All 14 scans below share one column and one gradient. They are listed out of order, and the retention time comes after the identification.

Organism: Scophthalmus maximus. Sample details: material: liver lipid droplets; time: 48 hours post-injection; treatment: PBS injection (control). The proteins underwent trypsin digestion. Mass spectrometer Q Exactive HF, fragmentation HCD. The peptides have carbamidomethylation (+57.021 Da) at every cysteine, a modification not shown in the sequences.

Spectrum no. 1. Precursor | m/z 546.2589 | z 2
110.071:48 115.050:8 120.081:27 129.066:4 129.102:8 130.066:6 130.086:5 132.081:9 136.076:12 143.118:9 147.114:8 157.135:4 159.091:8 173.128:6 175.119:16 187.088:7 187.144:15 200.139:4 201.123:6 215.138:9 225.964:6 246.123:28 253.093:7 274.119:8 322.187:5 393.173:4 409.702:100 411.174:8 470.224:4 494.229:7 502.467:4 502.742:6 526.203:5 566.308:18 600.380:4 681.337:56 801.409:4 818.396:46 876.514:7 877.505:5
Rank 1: SWHDMLFR
Est. probability: 0.99
Runners-up: n/a
Interpreted peaks: {"110.071": "immonium H", "120.081": "immonium F", "159.091": "immonium W", "175.119": "y1", "246.123": "a2", "253.093": "int HD", "274.119": "b2", "322.187": "y2", "409.702": "y6^2+", "411.174": "b3", "494.229": "y7-17^2+", "502.742": "y7^2+", "526.203": "b4", "566.308": "y4", "681.337": "y5", "818.396": "y6"}
RT: 38.5 min

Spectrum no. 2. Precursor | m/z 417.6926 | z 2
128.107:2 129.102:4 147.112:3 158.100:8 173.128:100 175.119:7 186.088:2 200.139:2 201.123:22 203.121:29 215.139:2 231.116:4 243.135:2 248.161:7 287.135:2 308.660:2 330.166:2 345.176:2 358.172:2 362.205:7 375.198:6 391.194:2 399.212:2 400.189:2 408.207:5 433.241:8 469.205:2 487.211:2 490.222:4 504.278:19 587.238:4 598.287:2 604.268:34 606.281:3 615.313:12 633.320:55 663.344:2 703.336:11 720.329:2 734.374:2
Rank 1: MVNDAER
Est. probability: 0.99
Runners-up: n/a
Interpreted peaks: {"175.119": "y1", "203.121": "a2", "231.116": "b2", "287.135": "y2-17", "358.172": "y3-17", "375.198": "y3", "490.222": "y4", "587.238": "y5-17", "604.268": "y5", "703.336": "y6"}
RT: 5.4 min

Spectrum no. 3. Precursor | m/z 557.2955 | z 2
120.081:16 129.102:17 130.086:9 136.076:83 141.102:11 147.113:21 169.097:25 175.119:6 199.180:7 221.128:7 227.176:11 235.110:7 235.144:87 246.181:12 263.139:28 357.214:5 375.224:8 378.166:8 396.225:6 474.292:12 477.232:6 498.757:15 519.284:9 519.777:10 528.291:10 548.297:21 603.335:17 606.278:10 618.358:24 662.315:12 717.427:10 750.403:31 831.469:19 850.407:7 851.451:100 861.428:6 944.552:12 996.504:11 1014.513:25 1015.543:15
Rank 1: VYTFEVEVK
Est. probability: 0.99
Runners-up: n/a
Interpreted peaks: {"120.081": "immonium F", "129.102": "y1-18", "130.086": "y1-17", "136.076": "immonium Y", "147.113": "y1", "235.144": "a2", "246.181": "y2", "263.139": "b2", "357.214": "y3-18", "375.224": "y3", "378.166": "int TFE", "474.292": "y4", "477.232": "int TFEV", "498.757": "y8-18^2+", "603.335": "y5", "750.403": "y6", "851.451": "y7", "996.504": "y8-18", "1014.513": "y8"}
RT: 37.4 min

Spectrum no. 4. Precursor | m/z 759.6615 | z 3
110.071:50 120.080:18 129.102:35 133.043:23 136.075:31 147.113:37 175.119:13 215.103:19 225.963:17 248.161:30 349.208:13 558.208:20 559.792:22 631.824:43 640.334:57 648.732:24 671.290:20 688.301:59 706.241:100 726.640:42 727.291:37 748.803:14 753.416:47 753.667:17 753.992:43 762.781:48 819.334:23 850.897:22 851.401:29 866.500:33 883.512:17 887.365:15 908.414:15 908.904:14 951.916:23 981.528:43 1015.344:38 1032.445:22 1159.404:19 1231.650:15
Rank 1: VDCSDHDADGSHDLIGSFTTK
Est. probability: 0.99
Runners-up: n/a
Interpreted peaks: {"110.071": "immonium H", "120.080": "immonium F", "129.102": "y1-18", "133.043": "immonium C(cam)", "147.113": "y1", "215.103": "b2", "248.161": "y2", "349.208": "y3", "559.792": "y10^2+", "631.824": "y12^2+", "640.334": "y6", "648.732": "b12^2+", "688.301": "y19^3+", "706.241": "b13^2+", "726.640": "y20^3+", "753.416": "y7", "753.667": "parent-18^3+", "753.992": "parent-17^3+", "762.781": "b14^2+", "819.334": "b15^2+", "850.897": "y16^2+", "851.401": "y16^2+ isotope", "866.500": "y8", "908.414": "y17^2+", "981.528": "y9", "1015.344": "b9", "1159.404": "b11"}
RT: 27.2 min

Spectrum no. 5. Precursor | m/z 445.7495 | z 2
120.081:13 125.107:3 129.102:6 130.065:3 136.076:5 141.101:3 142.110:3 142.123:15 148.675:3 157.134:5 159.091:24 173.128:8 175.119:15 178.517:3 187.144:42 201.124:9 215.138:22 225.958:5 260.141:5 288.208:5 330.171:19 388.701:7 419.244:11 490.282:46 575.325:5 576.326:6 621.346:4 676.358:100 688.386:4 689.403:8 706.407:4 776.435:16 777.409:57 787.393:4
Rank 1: ITWAMIR
Est. probability: 0.99
Runners-up: n/a
Interpreted peaks: {"159.091": "immonium W", "175.119": "y1", "187.144": "a2", "215.138": "b2", "288.208": "y2", "330.171": "y5-17^2+", "419.244": "y3", "490.282": "y4", "676.358": "y5", "777.409": "y6"}
RT: 42.8 min

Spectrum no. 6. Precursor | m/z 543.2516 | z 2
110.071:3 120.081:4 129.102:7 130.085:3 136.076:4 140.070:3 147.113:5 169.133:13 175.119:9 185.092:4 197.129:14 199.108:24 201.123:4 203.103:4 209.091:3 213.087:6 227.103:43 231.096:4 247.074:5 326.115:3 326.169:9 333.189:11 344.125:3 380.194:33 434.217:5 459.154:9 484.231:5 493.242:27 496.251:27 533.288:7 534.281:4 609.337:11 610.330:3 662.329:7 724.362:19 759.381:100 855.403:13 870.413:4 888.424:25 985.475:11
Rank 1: ETMDIYGTR
Est. probability: 0.99
Runners-up: n/a
Interpreted peaks: {"136.076": "immonium Y", "175.119": "y1", "203.103": "a2", "213.087": "b2-18", "231.096": "b2", "333.189": "y3", "344.125": "b3-18", "459.154": "b4-18", "496.251": "y4", "609.337": "y5", "724.362": "y6", "855.403": "y7"}
Likely also present: VPEPEVQMR, 2+, precursor 542.78. Ions: b2 197.129, b3 326.169, y3 434.217, y4 533.288, y5 662.329, y6 759.381, y7 888.424, y8 985.475
RT: 18.3 min

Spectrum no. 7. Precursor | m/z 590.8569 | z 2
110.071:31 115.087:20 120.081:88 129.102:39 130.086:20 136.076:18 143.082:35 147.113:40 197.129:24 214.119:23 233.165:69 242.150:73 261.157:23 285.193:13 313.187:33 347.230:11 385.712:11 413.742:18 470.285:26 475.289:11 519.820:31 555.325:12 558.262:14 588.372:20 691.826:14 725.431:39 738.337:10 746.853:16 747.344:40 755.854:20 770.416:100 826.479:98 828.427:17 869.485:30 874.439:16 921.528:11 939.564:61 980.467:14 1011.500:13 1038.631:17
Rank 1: AAVITHLQSLK
Est. probability: 0.99
Runners-up: n/a
Interpreted peaks: {"110.071": "immonium H", "115.087": "a2", "129.102": "y1-18", "130.086": "y1-17", "143.082": "b2", "147.113": "y1", "242.150": "b3", "347.230": "y3", "413.742": "y7^2+", "470.285": "y8^2+", "475.289": "y4", "519.820": "y9^2+", "588.372": "y5", "725.431": "y6", "826.479": "y7", "939.564": "y8", "1038.631": "y9"}
RT: 21.3 min

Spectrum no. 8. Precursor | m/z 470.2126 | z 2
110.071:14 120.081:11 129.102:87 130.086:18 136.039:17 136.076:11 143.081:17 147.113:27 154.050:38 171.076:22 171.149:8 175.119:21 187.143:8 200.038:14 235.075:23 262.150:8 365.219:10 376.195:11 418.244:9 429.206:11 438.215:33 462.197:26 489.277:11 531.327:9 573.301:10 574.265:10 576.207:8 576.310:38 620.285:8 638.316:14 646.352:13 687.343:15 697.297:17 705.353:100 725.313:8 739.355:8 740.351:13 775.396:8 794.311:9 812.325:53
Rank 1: SM[Oxidation]ESINSR
Est. probability: 0.99
Runners-up: n/a
Interpreted peaks: {"171.076": "b2-64", "175.119": "y1", "235.075": "b2", "262.150": "y2", "376.195": "y3", "438.215": "parent-64^2+", "489.277": "y4", "576.310": "y5", "687.343": "y6-18", "705.353": "y6"}
Likely also present: MKDEQEDIDRK, 3+, precursor 469.56. Ions: y1 147.113, y3 418.244, y4 531.327, y5 646.352, y6 775.396
RT: 5.4 min

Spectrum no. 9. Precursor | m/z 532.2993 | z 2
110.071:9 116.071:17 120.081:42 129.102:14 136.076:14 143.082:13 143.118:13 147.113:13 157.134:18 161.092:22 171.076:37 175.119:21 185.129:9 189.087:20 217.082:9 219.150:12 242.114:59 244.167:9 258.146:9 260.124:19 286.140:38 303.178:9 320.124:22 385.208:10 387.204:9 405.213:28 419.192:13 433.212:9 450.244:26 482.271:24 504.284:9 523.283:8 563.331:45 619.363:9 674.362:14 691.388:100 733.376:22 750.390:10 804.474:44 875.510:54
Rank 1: STAIQLFQR
Est. probability: 0.99
Runners-up: n/a
Interpreted peaks: {"120.081": "immonium F", "157.134": "int AI-28", "161.092": "a2", "171.076": "b2-18", "175.119": "y1", "185.129": "int AI", "189.087": "b2", "242.114": "b3-18", "260.124": "b3", "303.178": "y2", "450.244": "y3", "563.331": "y4", "674.362": "y5-17", "691.388": "y5", "804.474": "y6", "875.510": "y7"}
RT: 35.9 min

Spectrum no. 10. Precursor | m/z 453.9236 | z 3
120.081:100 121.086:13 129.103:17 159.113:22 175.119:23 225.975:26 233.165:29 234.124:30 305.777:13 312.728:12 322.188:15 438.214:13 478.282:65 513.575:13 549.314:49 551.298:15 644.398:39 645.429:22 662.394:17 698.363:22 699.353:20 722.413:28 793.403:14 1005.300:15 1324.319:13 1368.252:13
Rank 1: NSHVLFLAGVFR
Est. probability: 0.99
Runners-up: n/a
Interpreted peaks: {"120.081": "immonium F", "121.086": "immonium F isotope", "175.119": "y1", "322.188": "y2", "438.214": "b4", "478.282": "y4", "549.314": "y5", "551.298": "b5", "662.394": "y6", "698.363": "b6"}
RT: 55.2 min

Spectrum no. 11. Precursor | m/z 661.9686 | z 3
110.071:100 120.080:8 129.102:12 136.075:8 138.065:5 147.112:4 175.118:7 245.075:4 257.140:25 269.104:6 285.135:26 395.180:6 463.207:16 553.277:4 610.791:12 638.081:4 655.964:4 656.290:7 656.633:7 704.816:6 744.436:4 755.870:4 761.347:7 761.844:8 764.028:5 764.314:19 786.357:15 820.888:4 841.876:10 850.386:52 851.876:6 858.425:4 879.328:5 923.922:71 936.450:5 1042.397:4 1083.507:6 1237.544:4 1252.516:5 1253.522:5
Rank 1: HFQYRPLYDWDQCR
Est. probability: 0.99
Runners-up: n/a
Interpreted peaks: {"110.071": "immonium H", "120.080": "immonium F", "136.075": "immonium Y", "175.118": "y1", "257.140": "a2", "285.135": "b2", "395.180": "b3-18", "463.207": "y3", "553.277": "b8^2+", "610.791": "b9^2+", "655.964": "parent-18^3+", "656.290": "parent-17^3+", "704.816": "y10^2+", "761.347": "b11^2+", "761.844": "b11^2+ isotope", "764.314": "y5", "786.357": "y11^2+", "841.876": "y12-17^2+", "850.386": "y12^2+", "879.328": "y6", "923.922": "y13^2+", "1042.397": "y7"}
RT: 32.6 min

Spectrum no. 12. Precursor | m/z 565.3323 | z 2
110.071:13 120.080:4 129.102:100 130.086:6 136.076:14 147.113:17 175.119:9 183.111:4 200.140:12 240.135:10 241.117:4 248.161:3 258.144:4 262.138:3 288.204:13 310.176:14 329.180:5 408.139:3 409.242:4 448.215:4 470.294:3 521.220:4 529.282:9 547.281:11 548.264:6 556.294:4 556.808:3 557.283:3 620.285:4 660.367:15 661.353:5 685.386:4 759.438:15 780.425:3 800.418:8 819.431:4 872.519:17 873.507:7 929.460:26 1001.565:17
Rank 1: KEIVLVEGSR
Est. probability: 0.99
Runners-up: n/a
Interpreted peaks: {"175.119": "y1", "240.135": "b2-18", "241.117": "b2-17", "258.144": "b2", "448.215": "y4", "470.294": "b4", "547.281": "y5", "660.367": "y6", "759.438": "y7", "872.519": "y8", "1001.565": "y9"}
RT: 13.3 min

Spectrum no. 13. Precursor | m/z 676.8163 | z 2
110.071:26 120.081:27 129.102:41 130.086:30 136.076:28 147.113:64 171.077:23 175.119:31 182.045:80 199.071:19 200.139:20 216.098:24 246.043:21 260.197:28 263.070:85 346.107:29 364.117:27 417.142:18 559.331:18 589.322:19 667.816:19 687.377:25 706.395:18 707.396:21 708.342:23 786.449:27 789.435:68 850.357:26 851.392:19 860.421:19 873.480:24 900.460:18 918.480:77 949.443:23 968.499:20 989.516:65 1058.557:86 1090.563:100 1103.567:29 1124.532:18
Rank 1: DM[Oxidation]TAESLDDVLK
Est. probability: 0.99
Runners-up: n/a
Interpreted peaks: {"129.102": "y1-18", "130.086": "y1-17", "147.113": "y1", "199.071": "b2-64", "260.197": "y2", "263.070": "b2", "346.107": "b3-18", "364.117": "b3", "417.142": "b4-18", "589.322": "y5", "667.816": "parent-18^2+", "789.435": "y7", "900.460": "y8-18", "918.480": "y8", "989.516": "y9", "1090.563": "y10"}
RT: 39.6 min

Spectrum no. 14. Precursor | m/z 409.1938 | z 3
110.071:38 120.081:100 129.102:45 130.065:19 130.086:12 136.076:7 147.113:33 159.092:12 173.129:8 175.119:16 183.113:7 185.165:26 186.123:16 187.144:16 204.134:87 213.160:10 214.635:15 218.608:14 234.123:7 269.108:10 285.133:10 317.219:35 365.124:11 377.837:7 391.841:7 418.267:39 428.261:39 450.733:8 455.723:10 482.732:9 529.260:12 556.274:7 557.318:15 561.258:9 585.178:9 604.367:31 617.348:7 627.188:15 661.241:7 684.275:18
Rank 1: NFHM[Oxidation]DFTIGK
Est. probability: 0.99
Runners-up: n/a
Interpreted peaks: {"110.071": "immonium H", "120.081": "immonium F", "129.102": "y1-18", "130.086": "y1-17", "147.113": "y1", "186.123": "y2-18", "204.134": "y2", "234.123": "a2", "285.133": "int FH", "317.219": "y3", "418.267": "y4", "450.733": "y8-64^2+", "482.732": "y8^2+", "661.241": "b5"}
RT: 20.9 min